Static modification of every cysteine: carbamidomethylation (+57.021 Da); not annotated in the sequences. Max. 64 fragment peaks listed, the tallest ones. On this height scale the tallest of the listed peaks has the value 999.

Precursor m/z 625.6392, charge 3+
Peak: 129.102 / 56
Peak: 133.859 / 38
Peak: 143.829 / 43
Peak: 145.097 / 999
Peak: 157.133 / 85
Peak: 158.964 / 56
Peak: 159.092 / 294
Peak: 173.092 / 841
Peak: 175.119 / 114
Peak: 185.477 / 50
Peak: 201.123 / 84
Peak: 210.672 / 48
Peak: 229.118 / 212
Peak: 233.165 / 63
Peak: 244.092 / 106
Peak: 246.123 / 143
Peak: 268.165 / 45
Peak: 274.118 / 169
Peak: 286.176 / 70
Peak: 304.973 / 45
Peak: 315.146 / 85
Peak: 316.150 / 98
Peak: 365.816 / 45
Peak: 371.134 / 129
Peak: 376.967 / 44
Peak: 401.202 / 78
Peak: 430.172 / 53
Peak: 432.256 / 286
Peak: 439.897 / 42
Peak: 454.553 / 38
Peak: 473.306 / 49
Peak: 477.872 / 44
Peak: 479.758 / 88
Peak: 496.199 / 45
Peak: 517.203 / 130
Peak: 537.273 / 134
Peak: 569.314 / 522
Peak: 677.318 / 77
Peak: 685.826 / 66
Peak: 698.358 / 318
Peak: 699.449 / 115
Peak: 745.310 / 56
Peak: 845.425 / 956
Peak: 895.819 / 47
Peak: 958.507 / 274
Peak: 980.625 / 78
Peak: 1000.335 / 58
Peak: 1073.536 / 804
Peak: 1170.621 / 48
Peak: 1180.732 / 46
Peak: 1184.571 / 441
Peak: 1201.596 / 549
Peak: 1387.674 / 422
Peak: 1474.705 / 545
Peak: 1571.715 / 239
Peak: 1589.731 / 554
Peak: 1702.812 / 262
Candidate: TALDSWQDIFEHGSLR
Conf.: almost certain
Alternatives: n/a
PTMs: none | Molecular formula: C83H123N23O27 | Error: -0.1 ppm | Bonds covered: 12 of 15 | From protein: Uncharacterized protein (NVIE_006430, A0A060HNT0) | Observed mass: 1873.896 Da
Fragment annotation:
| m/z | ion |
|---|---|
| 145.097 | a(2) |
| 159.092 | imm(W) |
| 173.092 | b(2) |
| 175.119 | y(1) |
| 201.123 | internal SL |
| 229.118 | internal LD |
| 244.092 | internal QD |
| 246.123 | internal SW-CO |
| 268.165 | b(3)-H2O |
| 274.118 | internal SW |
| 286.176 | b(3) |
| 315.146 | internal WQ |
| 316.150 | internal LDS |
| 401.202 | b(4) |
| 430.172 | internal WQD |
| 432.256 | y(4) |
| 479.758 | y(8)++ |
| 517.203 | internal DSWQ |
| 537.273 | y(9)++ |
| 569.314 | y(5) |
| 685.826 | y(11)-NH3++ |
| 698.358 | y(6) |
| 845.425 | y(7) |
| 958.507 | y(8) |
| 1073.536 | y(9) |
| 1184.571 | y(10)-NH3 |
| 1201.596 | y(10) |
| 1387.674 | y(11) |
| 1474.705 | y(12) |
| 1571.715 | y(13)-H2O |
| 1589.731 | y(13) |
| 1702.812 | y(14) |

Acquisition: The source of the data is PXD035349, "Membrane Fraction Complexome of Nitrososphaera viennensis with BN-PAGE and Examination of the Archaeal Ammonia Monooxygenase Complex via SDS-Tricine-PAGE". The biological material was derived from Nitrososphaera viennensis EN76. The study characterises the membrane protein complexes of the ammonia-oxidizing archaeon Nitrososphaera viennensis to determine the subunit composition of the ammonia monooxygenase (AMO) complex. Membrane proteins from bioreactor-grown cells were separated by blue native PAGE, and gel bands were analysed by proteomics. The main AMO band was further resolved by SDS-Tricine-PAGE, and an AmoC band was digested with trypsin, chymotrypsin or GluC to distinguish AmoC homologs. The sample: strain: EN76; material: membrane fraction; medium: freshwater medium with ammonium chloride and pyruvate; setting: continuous bioreactor culture; extract: n-dodecyl-beta-D-maltoside solubilised membrane proteins, gel bands. Digestion of the proteins employed trypsin. Data were collected on Q Exactive HF. Processing: isotope clusters collapsed and converted to charge 1; other peaks left as measured.